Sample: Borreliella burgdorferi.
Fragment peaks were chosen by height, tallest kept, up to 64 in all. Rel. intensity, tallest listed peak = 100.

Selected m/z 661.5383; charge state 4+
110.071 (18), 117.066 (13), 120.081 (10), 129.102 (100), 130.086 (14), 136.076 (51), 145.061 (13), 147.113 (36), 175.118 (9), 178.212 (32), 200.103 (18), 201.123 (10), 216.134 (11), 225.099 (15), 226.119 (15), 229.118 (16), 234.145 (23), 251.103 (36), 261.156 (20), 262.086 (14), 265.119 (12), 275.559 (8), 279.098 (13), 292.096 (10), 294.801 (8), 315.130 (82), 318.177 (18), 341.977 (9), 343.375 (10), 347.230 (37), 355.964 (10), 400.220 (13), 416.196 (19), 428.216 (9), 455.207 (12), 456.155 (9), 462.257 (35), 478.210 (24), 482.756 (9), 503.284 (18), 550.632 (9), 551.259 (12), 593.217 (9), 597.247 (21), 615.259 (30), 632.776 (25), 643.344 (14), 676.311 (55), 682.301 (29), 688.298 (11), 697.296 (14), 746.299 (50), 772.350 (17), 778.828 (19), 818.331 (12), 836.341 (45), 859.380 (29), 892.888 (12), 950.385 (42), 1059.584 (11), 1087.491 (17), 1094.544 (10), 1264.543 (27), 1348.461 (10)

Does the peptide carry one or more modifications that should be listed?
Yes. To report: oxidation on M3, carbamidomethylation on C17 and carbamidomethylation on C20.

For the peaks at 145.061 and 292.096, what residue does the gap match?
A residue mass of 147.035, that of methionine (M) with oxidation, matches the observed gap of 147.035.

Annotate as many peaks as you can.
{"y1": 147.11, "y2": 261.16, "y3": 318.18, "y6": 676.31, "y7": 836.34, "y8": 950.39, "y11": 1264.54, "y11^2+": 632.78, "y12^2+": 697.30, "y13^2+": 778.83, "y15^2+": 892.89, "b2": 145.06, "b3": 292.10, "b6": 615.26, "b7": 746.30, "b8": 859.38, "b10": 1087.49, "y1-H2O": 129.10, "y1-NH3": 130.09, "y7-H2O": 818.33, "y12-H2O^2+": 688.30, "b6-CH4SO": 551.26, "b6-H2O": 597.25, "b7-CH4SO": 682.30, "a2": 117.07, "int ID-CO": 201.12, "int SH": 225.10, "int ID": 229.12, "int DY-CO": 251.10, "int TC(+57.02)": 262.09, "int DY": 279.10, "int VSHM": 455.21, "imm H": 110.07, "imm Y": 136.08}

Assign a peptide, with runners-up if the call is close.
SGM(+15.99)VSHMIIDYEGEKNC(+57.02)PTC(+57.02)GNK
How sure: 98%

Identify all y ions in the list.
y1, y2, y3, y6, y7, y8, y11, y12, y13 and y15.

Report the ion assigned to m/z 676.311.
That's y6 at m/z 676.311, in other words the last 6 residues (PTCGNK), charge 1+.

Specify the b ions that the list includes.
b2, b3, b6, b7, b8 and b10.

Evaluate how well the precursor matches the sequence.
The calculated m/z equals 661.5381; accordingly, the error equals +0.3 ppm.